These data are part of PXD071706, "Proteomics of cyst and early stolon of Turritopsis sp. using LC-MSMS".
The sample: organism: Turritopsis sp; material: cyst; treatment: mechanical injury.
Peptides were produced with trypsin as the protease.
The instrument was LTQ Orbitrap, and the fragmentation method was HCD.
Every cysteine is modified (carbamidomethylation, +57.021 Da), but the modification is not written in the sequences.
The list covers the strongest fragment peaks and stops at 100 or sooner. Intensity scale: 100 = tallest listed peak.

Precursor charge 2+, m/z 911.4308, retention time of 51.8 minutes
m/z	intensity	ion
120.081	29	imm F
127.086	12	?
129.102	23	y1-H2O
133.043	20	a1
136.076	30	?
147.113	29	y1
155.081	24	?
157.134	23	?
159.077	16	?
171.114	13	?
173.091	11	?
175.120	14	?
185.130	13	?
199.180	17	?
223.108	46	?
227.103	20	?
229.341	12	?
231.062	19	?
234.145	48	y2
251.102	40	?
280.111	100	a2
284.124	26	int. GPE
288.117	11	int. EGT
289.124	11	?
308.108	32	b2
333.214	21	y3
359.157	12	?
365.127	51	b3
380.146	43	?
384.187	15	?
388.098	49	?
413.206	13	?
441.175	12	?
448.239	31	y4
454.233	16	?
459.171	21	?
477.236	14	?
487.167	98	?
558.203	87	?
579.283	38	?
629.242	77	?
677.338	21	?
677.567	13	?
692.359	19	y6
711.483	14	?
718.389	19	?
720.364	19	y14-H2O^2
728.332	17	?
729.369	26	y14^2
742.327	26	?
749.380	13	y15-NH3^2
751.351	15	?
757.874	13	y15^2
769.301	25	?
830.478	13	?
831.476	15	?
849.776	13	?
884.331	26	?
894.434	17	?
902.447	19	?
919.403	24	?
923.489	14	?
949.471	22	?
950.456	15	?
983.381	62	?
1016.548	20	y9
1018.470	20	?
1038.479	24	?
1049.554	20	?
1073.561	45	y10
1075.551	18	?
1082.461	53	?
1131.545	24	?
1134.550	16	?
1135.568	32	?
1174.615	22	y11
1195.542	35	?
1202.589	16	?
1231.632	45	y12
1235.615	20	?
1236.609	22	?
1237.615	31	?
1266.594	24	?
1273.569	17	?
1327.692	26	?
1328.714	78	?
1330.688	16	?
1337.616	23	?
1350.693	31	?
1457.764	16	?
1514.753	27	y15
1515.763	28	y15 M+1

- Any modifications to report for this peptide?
  No.

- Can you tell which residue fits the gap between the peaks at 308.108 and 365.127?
  Difference 57.019, in line with glycine (G) (residue mass 57.021).

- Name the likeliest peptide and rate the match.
  CFGPEGTGPNLMIDVSK
Chance of being right: 0.98
Runners-up: n/a